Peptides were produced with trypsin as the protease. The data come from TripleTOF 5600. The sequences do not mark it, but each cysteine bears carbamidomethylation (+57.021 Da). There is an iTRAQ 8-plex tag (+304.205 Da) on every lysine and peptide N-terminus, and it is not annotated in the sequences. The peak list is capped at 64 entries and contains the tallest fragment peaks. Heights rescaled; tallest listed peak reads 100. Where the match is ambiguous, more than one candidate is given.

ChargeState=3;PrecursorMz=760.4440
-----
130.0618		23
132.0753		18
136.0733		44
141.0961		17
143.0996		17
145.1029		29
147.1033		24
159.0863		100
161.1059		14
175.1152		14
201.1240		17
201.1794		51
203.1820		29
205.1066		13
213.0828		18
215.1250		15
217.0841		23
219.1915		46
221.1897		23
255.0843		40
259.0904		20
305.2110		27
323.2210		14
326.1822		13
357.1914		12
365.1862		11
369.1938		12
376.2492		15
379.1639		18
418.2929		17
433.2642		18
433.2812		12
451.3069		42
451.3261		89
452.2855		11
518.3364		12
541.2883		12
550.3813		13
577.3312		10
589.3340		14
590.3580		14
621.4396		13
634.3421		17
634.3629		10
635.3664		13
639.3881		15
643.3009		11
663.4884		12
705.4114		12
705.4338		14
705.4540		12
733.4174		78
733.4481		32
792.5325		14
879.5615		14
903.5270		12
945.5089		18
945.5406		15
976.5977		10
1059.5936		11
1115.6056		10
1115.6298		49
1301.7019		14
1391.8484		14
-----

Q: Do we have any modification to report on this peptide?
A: No, none to report.

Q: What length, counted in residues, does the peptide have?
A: The peptide has 16 residues.

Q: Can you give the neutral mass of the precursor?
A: 2278.310 Da, obtained as 3 × (m/z − 1.00728).

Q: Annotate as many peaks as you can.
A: y1 at 451.3261 | y2 at 550.3813 | y3 at 663.4884 | y4 at 792.5325 | y5 at 879.5615 | b1 at 433.2642 | b3 at 577.3312 | b4 at 634.3421 | b5 at 733.4174 | b7 at 945.5089 | b9 at 1115.6056 | b10 at 1301.7019

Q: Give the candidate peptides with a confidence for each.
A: {"QSGGVPDLGWVSELVK": 0.99}

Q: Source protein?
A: C3H1-type domain-containing protein (Ahy_B05g074647, A0A444YZG7), residues 358 to 373.

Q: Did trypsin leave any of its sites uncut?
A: Count: 0.

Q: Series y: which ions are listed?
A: y1, y2, y3, y4 and y5.

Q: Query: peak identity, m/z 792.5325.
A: Peak m/z 792.5325 -> y4: the last 4 residues (ELVK), charge 1+.